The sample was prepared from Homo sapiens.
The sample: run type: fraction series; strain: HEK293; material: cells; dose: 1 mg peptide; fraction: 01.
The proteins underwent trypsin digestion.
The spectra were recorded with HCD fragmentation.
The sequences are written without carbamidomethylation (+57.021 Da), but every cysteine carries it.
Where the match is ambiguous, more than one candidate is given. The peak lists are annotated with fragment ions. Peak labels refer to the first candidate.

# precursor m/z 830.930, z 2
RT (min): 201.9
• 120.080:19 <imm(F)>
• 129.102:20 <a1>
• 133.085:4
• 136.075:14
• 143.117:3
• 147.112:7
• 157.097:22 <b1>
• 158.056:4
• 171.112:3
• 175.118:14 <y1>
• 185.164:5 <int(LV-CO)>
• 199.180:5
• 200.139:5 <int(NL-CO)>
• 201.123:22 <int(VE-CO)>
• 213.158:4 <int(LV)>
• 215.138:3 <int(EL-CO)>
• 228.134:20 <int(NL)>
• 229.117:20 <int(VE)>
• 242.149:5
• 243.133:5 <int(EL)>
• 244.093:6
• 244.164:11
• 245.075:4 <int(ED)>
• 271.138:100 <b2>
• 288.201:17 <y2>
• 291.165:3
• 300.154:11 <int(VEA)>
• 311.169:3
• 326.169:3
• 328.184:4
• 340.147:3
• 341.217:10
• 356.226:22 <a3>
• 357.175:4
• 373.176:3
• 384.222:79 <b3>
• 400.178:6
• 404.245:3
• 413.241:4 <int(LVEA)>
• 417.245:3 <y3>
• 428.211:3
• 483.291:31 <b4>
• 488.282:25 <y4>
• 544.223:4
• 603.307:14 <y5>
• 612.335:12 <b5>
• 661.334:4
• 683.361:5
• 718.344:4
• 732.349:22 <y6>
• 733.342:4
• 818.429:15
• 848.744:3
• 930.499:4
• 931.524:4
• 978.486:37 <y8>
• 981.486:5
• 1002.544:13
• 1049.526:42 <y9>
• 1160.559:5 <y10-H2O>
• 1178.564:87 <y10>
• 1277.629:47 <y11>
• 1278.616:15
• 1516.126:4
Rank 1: [+43.0058]-LNLVEAFVEDAELR (prob. 0.99)
Elemental formula: C73H117N19O25
Explained intensity: 79%
Protein match: DNA mismatch repair protein Msh2 (MSH2, P43246)
Location: 360-373
Protein's organism: Homo sapiens
Observed mass: 1659.845 Da